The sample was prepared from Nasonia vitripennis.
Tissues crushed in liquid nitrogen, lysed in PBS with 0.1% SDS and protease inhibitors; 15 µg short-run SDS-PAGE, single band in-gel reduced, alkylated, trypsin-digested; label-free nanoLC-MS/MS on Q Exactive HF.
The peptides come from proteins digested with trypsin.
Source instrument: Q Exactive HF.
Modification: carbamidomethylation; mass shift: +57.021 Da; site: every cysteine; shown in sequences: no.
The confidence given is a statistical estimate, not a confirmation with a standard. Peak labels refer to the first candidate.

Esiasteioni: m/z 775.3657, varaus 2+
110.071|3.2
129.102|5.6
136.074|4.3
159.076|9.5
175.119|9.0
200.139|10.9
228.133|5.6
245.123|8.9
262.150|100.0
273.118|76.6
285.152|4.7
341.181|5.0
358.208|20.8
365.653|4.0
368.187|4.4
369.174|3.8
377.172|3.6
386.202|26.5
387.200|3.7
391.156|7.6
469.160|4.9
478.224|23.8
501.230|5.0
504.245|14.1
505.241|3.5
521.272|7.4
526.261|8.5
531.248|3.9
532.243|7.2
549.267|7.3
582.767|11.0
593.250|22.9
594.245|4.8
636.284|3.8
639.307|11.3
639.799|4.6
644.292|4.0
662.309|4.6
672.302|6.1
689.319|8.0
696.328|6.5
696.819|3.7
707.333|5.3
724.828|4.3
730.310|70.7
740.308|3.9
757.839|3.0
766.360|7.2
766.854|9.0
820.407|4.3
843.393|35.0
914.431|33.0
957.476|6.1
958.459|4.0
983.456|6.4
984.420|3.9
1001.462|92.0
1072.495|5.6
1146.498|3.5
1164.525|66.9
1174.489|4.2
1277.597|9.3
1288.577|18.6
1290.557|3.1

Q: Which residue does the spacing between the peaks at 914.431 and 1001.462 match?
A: The observed gap, 87.031, agrees with the residue mass of serine (S), 87.032.

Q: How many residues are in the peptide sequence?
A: Peptide length = 14 residues.

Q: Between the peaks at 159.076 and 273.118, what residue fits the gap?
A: For a gap of 114.042, the match is asparagine (N), with residue mass 114.043.

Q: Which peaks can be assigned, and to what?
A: imm. H = 110.07, imm. Y = 136.07, b2 = 159.08, y1 = 175.12, internal NL-CO = 200.14, internal NL = 228.13, a3 = 245.12, y2 = 262.15, b3 = 273.12, internal GNL = 285.15, a4 = 358.21, b4-NH3 = 369.17, b4 = 386.20, y4 = 478.22, y9++ = 501.23, a5 = 521.27, b5-NH3 = 532.24, b5 = 549.27, y10++ = 582.77, y5 = 593.25, b12-NH3++ = 636.28, y11++ = 639.31, b7-H2O = 689.32, y12++ = 696.33, b7 = 707.33, y6 = 730.31, p-H2O++ = 766.36, p-NH3++ = 766.85, y7 = 843.39, y8 = 914.43, b9 = 957.48, y9-H2O = 983.46, y9 = 1001.46, b10 = 1072.50, y10 = 1164.53, y11 = 1277.60, b12 = 1288.58

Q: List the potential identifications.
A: TGNLYSAIHDTDSR
How sure: near certain

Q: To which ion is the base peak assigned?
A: m/z 262.150 is y2: the last 2 residues (SR), charge 1+.

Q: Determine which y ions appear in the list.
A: y1, y2, y4, y5, y6, y7, y8, y9, y10, y11 and y12.

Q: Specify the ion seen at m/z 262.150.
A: The peak at m/z 262.150 is the ion y2, which here means the last 2 residues (SR), charge 1+.

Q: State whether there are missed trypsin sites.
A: None present.